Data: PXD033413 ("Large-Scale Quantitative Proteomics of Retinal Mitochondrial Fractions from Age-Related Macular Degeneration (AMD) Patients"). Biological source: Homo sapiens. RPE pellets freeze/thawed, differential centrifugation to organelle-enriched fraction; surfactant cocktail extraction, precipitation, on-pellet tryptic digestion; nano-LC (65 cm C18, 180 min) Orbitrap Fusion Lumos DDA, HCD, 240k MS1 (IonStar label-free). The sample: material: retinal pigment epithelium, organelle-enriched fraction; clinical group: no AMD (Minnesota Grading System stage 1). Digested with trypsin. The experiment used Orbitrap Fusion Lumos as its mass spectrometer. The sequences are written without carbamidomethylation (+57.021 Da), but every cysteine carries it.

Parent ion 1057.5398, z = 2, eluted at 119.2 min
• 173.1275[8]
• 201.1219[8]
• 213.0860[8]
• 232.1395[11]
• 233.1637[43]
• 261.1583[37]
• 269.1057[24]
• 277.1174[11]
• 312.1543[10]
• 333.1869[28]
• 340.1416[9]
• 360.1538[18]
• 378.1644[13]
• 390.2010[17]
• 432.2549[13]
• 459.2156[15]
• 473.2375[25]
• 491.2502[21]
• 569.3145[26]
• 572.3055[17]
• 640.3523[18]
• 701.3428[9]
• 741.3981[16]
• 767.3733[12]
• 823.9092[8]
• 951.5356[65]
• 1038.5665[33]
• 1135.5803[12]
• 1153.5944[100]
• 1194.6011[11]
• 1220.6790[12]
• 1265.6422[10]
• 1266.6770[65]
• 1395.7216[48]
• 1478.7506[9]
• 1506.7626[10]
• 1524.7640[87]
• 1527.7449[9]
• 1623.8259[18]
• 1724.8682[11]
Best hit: LFETVEELS[Formyl]SPLTAHVTGR
Confidence: 90%
Modified residues: formylation on S9; Calculated mass: 2113.0691 Da; Bond coverage: 15 of 18; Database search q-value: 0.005; From protein: Retinoid isomerohydrolase (RPE65, Q16518)
Peak assignments:
• 173.1275[8] "int TV-CO"
• 201.1219[8] "int TV"
• 213.0860[8] "none"
• 232.1395[11] "y2"
• 233.1637[43] "a2"
• 261.1583[37] "b2"
• 269.1057[24] "none"
• 277.1174[11] "int FE"
• 312.1543[10] "none"
• 333.1869[28] "y3"
• 340.1416[9] "none"
• 360.1538[18] "int FET-H2O"
• 378.1644[13] "int FET"
• 390.2010[17] "b3"
• 432.2549[13] "y4"
• 459.2156[15] "none"
• 473.2375[25] "b4-H2O"
• 491.2502[21] "b4"
• 569.3145[26] "y5"
• 572.3055[17] "b5-H2O"
• 640.3523[18] "y6"
• 701.3428[9] "b6-H2O"
• 741.3981[16] "y7"
• 767.3733[12] "none"
• 823.9092[8] "none"
• 951.5356[65] "y9"
• 1038.5665[33] "y10"
• 1135.5803[12] "y11-H2O"
• 1153.5944[100] "y11"
• 1194.6011[11] "none"
• 1220.6790[12] "none"
• 1265.6422[10] "none"
• 1266.6770[65] "y12"
• 1395.7216[48] "y13"
• 1478.7506[9] "none"
• 1506.7626[10] "y14-H2O"
• 1524.7640[87] "y14"
• 1527.7449[9] "b14-H2O"
• 1623.8259[18] "y15"
• 1724.8682[11] "y16"